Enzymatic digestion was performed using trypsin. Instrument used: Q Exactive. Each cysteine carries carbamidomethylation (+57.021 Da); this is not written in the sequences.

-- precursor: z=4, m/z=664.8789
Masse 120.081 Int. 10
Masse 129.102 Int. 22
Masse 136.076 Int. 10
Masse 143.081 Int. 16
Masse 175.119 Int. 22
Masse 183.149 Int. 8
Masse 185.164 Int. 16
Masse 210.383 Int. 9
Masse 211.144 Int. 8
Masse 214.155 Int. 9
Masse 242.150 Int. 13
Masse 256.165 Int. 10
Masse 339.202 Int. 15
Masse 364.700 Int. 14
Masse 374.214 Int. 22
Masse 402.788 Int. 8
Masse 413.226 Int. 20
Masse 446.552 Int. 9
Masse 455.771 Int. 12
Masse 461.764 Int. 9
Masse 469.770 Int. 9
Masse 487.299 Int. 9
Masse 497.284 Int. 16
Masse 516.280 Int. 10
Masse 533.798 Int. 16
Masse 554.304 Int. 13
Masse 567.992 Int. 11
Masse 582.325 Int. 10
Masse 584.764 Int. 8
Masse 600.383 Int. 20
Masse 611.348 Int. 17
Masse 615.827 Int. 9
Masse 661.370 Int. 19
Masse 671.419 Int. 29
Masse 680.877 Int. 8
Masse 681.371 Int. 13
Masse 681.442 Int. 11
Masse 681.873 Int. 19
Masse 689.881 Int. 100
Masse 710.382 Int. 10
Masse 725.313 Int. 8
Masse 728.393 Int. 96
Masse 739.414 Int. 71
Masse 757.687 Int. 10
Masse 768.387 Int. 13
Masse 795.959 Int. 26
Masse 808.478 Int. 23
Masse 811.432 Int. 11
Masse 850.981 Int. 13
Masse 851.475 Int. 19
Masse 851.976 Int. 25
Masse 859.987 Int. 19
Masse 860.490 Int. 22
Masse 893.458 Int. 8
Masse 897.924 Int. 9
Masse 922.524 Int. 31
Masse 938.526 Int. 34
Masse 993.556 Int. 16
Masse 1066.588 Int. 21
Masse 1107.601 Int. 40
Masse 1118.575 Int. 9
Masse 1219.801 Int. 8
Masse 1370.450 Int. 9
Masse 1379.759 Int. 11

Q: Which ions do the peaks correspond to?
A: 175.119 [y1] | 374.214 [y3] | 487.299 [y4] | 600.383 [y5] | 671.419 [y6] | 808.478 [y7] | 922.524 [y8] | 461.764 [y8^2] | 993.556 [y9] | 497.284 [y9^2] | 1107.601 [y10] | 554.304 [y10^2] | 661.370 [y12^2] | 689.881 [y13^2] | 739.414 [y14^2] | 795.959 [y15^2] | 859.987 [y16^2] | 611.348 [y17^3] | 143.081 [b2] | 256.165 [b3] | 728.393 [b7] | 364.700 [b7^2] | 413.226 [b8^2] | 938.526 [b9] | 469.770 [b9^2] | 1066.588 [b10] | 533.798 [b10^2] | 680.877 [y13-H2O^2] | 681.371 [y13-NH3^2] | 850.981 [y16-H2O^2] | 851.475 [y16-NH3^2] | 339.202 [b4-H2O] | 710.382 [b7-H2O] | 183.149 [int. PL-CO] | 211.144 [int. PL] | 214.155 [int. LQ-CO] | 242.150 [int. LQ] | 681.873 [y13-NH3^2 isotope] | 851.976 [y16-NH3^2 isotope] | 860.490 [y16^2 isotope]

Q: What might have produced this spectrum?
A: AALTKENPLQIVGTINANHALLAQR [firm]

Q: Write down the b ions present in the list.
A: b2, b3, b7, b8, b9 and b10.

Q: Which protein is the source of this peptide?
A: 2-methylisocitrate lyase (prpB, P77541), residues 12 to 36.

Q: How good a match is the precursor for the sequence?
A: The theoretical value, m/z 664.8778, yields a relative error of +1.7 ppm.